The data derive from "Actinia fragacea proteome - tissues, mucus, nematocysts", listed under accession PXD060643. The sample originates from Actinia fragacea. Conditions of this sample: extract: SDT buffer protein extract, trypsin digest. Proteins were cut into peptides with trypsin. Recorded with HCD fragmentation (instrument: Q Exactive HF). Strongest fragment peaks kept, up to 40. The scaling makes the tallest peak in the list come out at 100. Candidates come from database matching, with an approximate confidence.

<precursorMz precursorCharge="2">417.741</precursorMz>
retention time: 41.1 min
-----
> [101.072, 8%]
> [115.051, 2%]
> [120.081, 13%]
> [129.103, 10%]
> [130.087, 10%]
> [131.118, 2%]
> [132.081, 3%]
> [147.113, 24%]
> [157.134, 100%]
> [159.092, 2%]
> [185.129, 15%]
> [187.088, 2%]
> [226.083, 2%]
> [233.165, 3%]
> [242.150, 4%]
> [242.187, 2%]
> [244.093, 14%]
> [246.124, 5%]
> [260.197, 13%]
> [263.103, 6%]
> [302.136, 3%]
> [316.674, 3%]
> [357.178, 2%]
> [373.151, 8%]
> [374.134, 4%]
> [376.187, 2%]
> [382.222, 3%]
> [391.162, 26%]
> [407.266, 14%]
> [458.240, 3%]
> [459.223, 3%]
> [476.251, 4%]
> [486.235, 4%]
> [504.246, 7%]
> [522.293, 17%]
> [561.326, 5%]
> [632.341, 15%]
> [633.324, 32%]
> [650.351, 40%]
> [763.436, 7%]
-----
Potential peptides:
1. ALQDFIK [very strong, 99%]
Modifications: none
Theoretical neutral mass: 833.4647 Da
Matched intensity: 87%
Bond coverage: 6 of 6
From protein: Tetraspanin (LOC116305692, A0A6P8IWL4)
Position in protein: 193-199
Annotated peaks:
* 101.072 = Imm-Q
* 120.081 = Imm-F
* 129.103 = y1-H2O
* 130.087 = y1-NH3
* 147.113 = y1
* 157.134 = a2
* 185.129 = b2
* 242.150 = internal-LQ
* 242.187 = y2-H2O
* 244.093 = internal-QD
* 260.197 = y2
* 263.103 = internal-DF
* 316.674 = y5-H2O 2+
* 357.178 = internal-LQD
* 376.187 = internal-DFI
* 382.222 = y6 2+
* 391.162 = internal-QDF
* 407.266 = y3
* 504.246 = internal-LQDF
* 522.293 = y4
* 632.341 = y5-H2O
* 633.324 = y5-NH3
* 650.351 = y5
* 763.436 = y6